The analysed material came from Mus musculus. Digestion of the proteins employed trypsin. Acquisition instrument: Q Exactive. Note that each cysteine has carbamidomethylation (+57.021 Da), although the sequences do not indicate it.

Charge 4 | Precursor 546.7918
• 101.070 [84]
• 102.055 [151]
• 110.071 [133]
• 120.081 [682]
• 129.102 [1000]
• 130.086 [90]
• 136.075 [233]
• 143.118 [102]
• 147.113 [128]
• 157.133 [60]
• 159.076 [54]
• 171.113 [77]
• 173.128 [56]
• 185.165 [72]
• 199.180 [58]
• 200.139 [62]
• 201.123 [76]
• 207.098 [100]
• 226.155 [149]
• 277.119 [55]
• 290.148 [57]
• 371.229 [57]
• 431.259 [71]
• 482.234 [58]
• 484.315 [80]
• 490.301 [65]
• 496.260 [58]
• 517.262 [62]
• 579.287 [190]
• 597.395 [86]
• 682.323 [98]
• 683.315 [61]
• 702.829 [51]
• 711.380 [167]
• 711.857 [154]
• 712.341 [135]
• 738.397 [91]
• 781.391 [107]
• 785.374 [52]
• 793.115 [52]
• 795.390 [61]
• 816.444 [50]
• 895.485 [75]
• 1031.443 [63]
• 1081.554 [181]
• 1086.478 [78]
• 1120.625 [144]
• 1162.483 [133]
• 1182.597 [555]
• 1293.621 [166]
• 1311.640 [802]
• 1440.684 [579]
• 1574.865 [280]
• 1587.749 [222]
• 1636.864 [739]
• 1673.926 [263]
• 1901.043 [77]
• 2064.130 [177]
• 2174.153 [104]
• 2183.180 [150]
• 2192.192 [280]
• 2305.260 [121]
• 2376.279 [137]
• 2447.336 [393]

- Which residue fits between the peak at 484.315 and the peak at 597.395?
  Peak-to-peak difference 113.080; matches leucine or isoleucine (L/I), residue mass 113.084.

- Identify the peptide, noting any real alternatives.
  LKELIFEETARFQPGYRS
P(correct): 99%

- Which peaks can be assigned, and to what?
  y4	482.234
y5	579.287
y5^2	290.148
y9	1081.554
y10	1182.597
y11	1311.640
y12	1440.684
y13	1587.749
b3	371.229
b4	484.315
b5	597.395
y11-H2O	1293.621
y13-H2O^2	785.374
Q immonium	101.070
E immonium	102.055
F immonium	120.081
Y immonium	136.075
Apparently also in the isolation window: SKDSVPKLVADFMAK, charge 3, m/z 545.97; its peaks: y1 147.113, y4 496.260, b5 517.262, y6 682.323, y7 781.391